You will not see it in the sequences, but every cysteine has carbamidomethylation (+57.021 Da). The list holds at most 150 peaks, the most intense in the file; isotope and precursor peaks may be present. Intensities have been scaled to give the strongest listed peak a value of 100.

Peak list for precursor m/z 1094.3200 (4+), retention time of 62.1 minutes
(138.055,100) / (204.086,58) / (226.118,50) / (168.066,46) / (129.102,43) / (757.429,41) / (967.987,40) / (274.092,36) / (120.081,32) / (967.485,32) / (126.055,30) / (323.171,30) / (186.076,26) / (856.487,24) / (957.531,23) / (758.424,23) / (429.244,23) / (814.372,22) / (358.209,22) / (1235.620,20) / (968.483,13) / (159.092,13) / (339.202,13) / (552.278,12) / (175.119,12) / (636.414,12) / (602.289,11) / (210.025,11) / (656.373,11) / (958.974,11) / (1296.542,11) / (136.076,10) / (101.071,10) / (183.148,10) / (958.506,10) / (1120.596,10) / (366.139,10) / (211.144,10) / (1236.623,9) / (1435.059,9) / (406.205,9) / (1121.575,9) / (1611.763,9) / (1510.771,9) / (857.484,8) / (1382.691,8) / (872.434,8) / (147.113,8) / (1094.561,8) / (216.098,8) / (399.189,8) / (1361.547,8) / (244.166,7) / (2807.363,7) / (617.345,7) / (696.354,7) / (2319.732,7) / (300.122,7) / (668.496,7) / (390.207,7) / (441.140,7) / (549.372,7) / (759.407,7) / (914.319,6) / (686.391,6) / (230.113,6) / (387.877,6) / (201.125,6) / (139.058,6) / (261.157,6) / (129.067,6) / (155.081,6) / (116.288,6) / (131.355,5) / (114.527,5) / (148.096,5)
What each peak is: 147.11 y1, 244.17 y2, 358.21 y4, 429.24 y5, 656.37 y7, 757.43 y8, 856.49 y9, 957.53 y10, 1120.60 y11, 1235.62 y12, 1382.69 y13, 1510.77 y14, 967.49 y18^2+, 636.41 b6, 617.35 b11^2+, 129.10 y1-H2O, 958.97 y18-NH3^2+, 323.17 internal PPQ, 339.20 internal PQL, 549.37 internal PLKPL, 552.28 internal PPQTQ, 602.29 internal PQTQF, 101.07 Q immonium, 120.08 F immonium, 136.08 Y immonium, 159.09 W immonium, 857.48 y9 iso1, 967.99 y18^2+ iso1, 968.48 y18^2+ iso2, 1236.62 y12 iso1
Top candidate: SPLKPLPLEEQ(deam)VEWNPQLLEVPPQTQFDYTVTNLAGGPK
Estimated probability: 0.50
Runners-up: SPLKPLPLEEQVEWN(deam)PQLLEVPPQTQFDYTVTNLAGGPK - 0.20; SPLKPLPLEEQVEWNPQ(deam)LLEVPPQTQFDYTVTNLAGGPK - 0.10; SPLKPLPLEEQVEWNPQLLEVPPQTQFDYTVTNLAGGPK selected as M+1 - 0.05
Source protein: Lysophosphatidic acid phosphatase type 6 (ACP6, Q9NPH0)
Location: 63-101
Species: Homo sapiens

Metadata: Taxon: Homo sapiens. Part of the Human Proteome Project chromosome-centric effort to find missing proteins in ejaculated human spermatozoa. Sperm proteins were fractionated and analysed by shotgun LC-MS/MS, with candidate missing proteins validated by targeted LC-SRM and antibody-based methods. Sample details: material: ejaculated spermatozoa. Proteins were proteolysed with trypsin. Frag. method: HCD.